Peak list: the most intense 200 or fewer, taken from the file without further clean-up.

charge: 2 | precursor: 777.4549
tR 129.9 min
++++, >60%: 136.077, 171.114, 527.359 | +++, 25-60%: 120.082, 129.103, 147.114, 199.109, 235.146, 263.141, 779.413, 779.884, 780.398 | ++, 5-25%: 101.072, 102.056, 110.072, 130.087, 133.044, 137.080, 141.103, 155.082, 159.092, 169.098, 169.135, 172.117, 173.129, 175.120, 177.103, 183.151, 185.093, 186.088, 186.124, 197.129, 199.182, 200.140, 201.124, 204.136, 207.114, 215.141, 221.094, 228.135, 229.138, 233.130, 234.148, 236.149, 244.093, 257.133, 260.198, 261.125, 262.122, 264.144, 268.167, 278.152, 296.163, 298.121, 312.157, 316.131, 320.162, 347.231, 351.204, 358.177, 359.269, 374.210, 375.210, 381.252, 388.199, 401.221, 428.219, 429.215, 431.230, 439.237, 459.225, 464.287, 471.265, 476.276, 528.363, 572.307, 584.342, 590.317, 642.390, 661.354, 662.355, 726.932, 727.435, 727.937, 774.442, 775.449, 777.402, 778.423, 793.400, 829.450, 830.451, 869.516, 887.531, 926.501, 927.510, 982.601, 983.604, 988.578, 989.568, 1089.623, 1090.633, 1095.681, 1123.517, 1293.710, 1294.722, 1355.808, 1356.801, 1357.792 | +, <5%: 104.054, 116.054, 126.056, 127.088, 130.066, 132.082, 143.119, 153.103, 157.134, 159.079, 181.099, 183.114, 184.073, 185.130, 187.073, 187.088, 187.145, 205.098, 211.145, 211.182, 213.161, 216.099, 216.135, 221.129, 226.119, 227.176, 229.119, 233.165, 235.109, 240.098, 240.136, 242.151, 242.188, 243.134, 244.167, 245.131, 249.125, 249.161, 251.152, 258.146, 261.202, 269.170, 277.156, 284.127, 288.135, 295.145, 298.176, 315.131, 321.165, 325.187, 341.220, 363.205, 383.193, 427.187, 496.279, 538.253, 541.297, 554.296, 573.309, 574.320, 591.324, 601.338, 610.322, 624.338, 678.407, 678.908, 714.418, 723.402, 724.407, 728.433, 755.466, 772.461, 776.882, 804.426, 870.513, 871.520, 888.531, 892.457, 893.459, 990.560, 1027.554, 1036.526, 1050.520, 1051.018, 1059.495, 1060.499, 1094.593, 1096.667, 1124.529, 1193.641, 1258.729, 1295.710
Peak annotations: 129.10 = y(1)-H2O | 130.09 = y(1)-NH3 | 136.08 = immonium Y | 137.08 = immonium Y M+1 | 147.11 = y(1) | 171.11 = a(2) | 172.12 = a(2) M+1 | 181.10 = b(2)-H2O | 199.11 = b(2) | 242.19 = y(2)-H2O | 260.20 = y(2) | 261.20 = y(2) M+1 | 268.17 = a(3) | 269.17 = a(3) M+1 | 278.15 = b(3)-H2O | 284.13 = DPA internal | 296.16 = b(3) | 341.22 = LIN internal | 358.18 = PPY internal | 359.27 = y(3) | 374.21 = PYL internal | 375.21 = PYL internal M+1 | 381.25 = PAVL internal | 383.19 = DPAV internal | 431.23 = a(4) | 459.23 = b(4) | 471.27 = PPYL internal | 527.36 = y(5) | 528.36 = y(5) M+1 | 554.30 = b(5)-H2O | 572.31 = b(5) | 573.31 = b(5) M+1 | 601.34 = PYLIN internal | 642.39 = y(6) | 678.41 = y(12)++ | 678.91 = y(12)++ M+1 | 714.42 = PYLINL internal | 726.93 = y(13)++ | 727.44 = y(13)++ M+1 | 727.94 = y(13)++ M+2 | 728.43 = y(13)++ M+3 | 755.47 = y(7) | 869.52 = y(8) | 870.51 = y(8) M+1 | 871.52 = y(8) M+2 | 982.60 = y(9) | 983.60 = y(9) M+1 | 1027.55 = b(9) | 1095.68 = y(10) | 1355.81 = y(12) | 1356.80 = y(12) M+1
Likeliest peptide: TPPYLINLDPAVLK
ID confidence: near certain
Calculated mass: 1552.8865 Da | Mass error: +5.6 ppm | Share of listed intensity explained: 36% | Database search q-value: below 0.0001 | From protein: GPN-loop GTPase (CAALFM_C702460CA, A0A1D8PR52) | Location: 71-84 | Taxon: Candida albicans | Neutral mass: 1552.895 Da
Probably co-isolated: VYGFTTLLANEISK (2+, m/z 778.43): 234.15 = y(2) | 263.14 = b(2) | 320.16 = b(3) | 347.23 = y(3) | 476.28 = y(4) | 590.32 = y(5) | 661.35 = y(6) | 774.44 = y(7) | 887.53 = y(8) | 988.58 = y(9) | 1089.62 = y(10) | 1293.71 = y(12)

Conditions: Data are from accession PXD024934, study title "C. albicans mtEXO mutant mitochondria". The analysed material came from Candida albicans. Experimental condition: material: isolated mitochondria; extract: FASP trypsin digest. Proteins were digested with trypsin. Spectra were recorded on LTQ Orbitrap Elite using HCD fragmentation.